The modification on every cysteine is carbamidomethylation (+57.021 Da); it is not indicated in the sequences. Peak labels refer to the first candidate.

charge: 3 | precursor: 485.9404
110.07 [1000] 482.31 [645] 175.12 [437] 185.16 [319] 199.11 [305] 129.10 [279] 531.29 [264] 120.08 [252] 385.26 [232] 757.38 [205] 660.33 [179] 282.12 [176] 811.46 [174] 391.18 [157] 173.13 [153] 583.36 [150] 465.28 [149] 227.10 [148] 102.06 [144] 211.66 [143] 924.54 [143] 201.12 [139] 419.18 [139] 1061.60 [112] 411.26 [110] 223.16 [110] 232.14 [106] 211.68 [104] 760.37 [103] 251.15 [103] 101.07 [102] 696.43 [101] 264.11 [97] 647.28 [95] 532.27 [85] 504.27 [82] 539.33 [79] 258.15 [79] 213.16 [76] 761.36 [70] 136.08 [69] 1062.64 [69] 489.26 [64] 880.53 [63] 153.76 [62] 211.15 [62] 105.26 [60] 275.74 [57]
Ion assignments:
mz,ion
175.12,y1
385.26,y3
482.31,y4
583.36,y5
696.43,y6
811.46,y7
924.54,y8
1061.60,y9
201.12,b2
258.15,b3
532.27,b5
760.37,b7
465.28,y4-NH3
173.13,a2
504.27,a5
199.11,internal TP
211.15,internal PL
223.16,internal HL-CO
251.15,internal HL
264.11,internal SGH-H2O
282.12,internal SGH
419.18,internal SGHH
110.07,imm. H
Peptide candidates:
#1 ISGHHLDITPPLR: secure
Modified residues: none; Formula: C65H106N20O18; Calculated monoisotopic mass: 1454.7994 Da; Precursor mass error: -0.0 ppm; Source protein: Ribosome hibernation promoting factor (hpf, P28613); Neutral mass: 1454.799 Da; Order not shown by the fragments: I1-S2, P11-L12

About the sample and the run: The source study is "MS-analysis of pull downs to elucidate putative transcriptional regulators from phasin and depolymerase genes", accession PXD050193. The origin of the sample is Cupriavidus necator H16. Protease for the digest: trypsin. Instrument = Q Exactive HF. Peaks come from MaxQuant's processed lists, in which most multiply charged fragments are given as 1+.